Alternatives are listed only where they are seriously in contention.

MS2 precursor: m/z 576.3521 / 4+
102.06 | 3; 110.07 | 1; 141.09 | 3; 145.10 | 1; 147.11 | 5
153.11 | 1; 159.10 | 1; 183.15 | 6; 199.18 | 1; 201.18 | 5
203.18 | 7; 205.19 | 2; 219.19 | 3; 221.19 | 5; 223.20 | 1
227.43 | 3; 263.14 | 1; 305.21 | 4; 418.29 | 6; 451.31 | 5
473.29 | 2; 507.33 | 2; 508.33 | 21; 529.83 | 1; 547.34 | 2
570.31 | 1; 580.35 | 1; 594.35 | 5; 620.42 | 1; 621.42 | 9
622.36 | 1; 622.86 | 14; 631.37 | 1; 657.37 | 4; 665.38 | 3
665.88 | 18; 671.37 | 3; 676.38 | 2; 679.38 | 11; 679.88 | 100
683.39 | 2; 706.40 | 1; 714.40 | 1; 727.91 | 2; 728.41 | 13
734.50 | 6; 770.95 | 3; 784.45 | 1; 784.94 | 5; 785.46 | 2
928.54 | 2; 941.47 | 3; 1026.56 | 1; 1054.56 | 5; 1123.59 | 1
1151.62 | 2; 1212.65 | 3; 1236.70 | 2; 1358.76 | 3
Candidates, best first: {"(itraq8)-IEEIRLEGNPIILGK(itraq8)": "99%"}
Elemental formula: C90[13C]14H180N26[15N]2O29; Monoisotopic mass: 2301.3881 Da; Mass error: -3.8 ppm; Explained intensity: 61%; Bond coverage: 13 of 14; Order not shown by the fragments: I4-R5
Interpreted peaks: Imm-E at 102.06; b1+ at 418.29; y1+ at 451.31; b5++ at 473.29; y2+ at 508.33; b6++ at 529.83; b2+ at 547.34; b7++ at 594.35; y3+ at 621.42; b8++ at 622.86; b9-NH3++ at 671.37; b3+ at 676.38; b9++ at 679.88; b10++ at 728.41; y4+ at 734.50; b11++ at 784.94; b5-NH3+ at 928.54; b9+ at 1358.76

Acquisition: The biological material was derived from Capra hircus. Recorded for this sample: strain: Anhui white goat; material: ovary; itraq mix: prepubertal and pubertal ovaries. The digesting enzyme was trypsin. Which instrument? Q Exactive HF.